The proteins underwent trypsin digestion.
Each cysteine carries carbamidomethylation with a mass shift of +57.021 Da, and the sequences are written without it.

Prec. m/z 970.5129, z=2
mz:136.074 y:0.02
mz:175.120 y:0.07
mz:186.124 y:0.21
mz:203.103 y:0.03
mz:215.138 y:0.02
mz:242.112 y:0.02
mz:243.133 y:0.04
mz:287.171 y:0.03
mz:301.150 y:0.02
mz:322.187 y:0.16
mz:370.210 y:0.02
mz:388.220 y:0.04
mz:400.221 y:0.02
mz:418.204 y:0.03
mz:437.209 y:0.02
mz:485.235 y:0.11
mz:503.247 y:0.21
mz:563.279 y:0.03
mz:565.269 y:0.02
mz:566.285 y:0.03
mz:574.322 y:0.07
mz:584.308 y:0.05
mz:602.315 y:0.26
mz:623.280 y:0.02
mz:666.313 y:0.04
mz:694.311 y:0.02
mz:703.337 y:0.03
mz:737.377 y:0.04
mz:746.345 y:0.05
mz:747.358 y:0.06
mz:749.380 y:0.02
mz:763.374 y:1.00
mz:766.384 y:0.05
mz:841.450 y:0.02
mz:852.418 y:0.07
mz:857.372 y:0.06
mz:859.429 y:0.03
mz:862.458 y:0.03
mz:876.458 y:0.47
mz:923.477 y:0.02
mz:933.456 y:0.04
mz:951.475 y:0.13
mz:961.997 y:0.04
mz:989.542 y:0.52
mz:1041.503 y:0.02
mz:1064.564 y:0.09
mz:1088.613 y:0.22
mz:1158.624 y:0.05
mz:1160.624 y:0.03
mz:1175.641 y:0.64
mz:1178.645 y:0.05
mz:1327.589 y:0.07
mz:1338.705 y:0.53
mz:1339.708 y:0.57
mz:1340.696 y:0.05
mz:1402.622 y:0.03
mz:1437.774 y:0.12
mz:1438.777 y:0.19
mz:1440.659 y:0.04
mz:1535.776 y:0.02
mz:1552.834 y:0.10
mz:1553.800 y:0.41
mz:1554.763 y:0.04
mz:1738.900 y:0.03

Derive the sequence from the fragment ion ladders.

In neutral form, the 2+ precursor at m/z 970.5129 has a mass of 1939.011 Da.

y series, read from the C-terminus, beginning at water plus a proton (19.018):
y1 175.120: +156.102 = R
y3 418.204: +243.084 = tentatively D + Q, or E + N, or G + W, order unknown
y4 565.269: +147.065 = F
y6 763.374: +198.105 = tentatively P + T, order unknown
y7 876.458: +113.084 = L/I
y8 989.542: +113.084 = L/I
y9 1088.613: +99.071 = V
y10 1175.641: +87.028 = S
y11 1338.705: +163.064 = Y
y12 1437.774: +99.069 = V
Gap from the last y ion to MH+: 502.24 = an open gap

b ions read from the N-terminal end; the starting point is a proton (1.007):
b2 203.103: +202.096 = tentatively A + M, or T + T, order unknown
b4 388.220: +185.117 = tentatively G + K, order unknown
b5 503.247: +115.027 = D
b6 602.315: +99.068 = V
b8 852.418: +250.103 = tentatively S + Y, order unknown
b9 951.475: +99.057 = V
b10 1064.564: +113.089 = L/I

So far the sequence reads <202.096><185.117>DVYSVLL<198.105>F<243.084>R, with masses in place of the unread parts. Each L may be isoleucine.

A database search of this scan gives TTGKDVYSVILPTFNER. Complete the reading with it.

TT accounts for the 202.096 gap (calc. 202.095).
GK accounts for the 185.117 gap (calc. 185.116).
PT accounts for the 198.105 gap (calc. 198.100).
NE accounts for the 243.084 gap (calc. 243.086).
The whole peptide comes to 1939.005 Da, against 1939.011 measured.

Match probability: 99%
What each peak is:
* 136.074 = Y immonium
* 175.120 = y1
* 186.124 = GK internal
* 203.103 = b2
* 242.112 = b3-18
* 287.171 = TGK internal
* 301.150 = GKD internal
* 370.210 = b4-18
* 388.220 = b4
* 400.221 = GKDV internal
* 418.204 = y3
* 485.235 = b5-18
* 503.247 = b5
* 565.269 = y4
* 574.322 = a6
* 584.308 = b6-18
* 602.315 = b6
* 746.345 = y6-17
* 763.374 = y6
* 852.418 = b8
* 859.429 = y7-17
* 876.458 = y7
* 951.475 = b9
* 961.997 = precursor-17^2+
* 989.542 = y8
* 1064.564 = b10
* 1088.613 = y9
* 1158.624 = y10-17
* 1160.624 = b11-17
* 1175.641 = y10
* 1338.705 = y11
* 1339.708 = y11 M+1
* 1437.774 = y12
* 1438.777 = y12 M+1
* 1535.776 = y13-17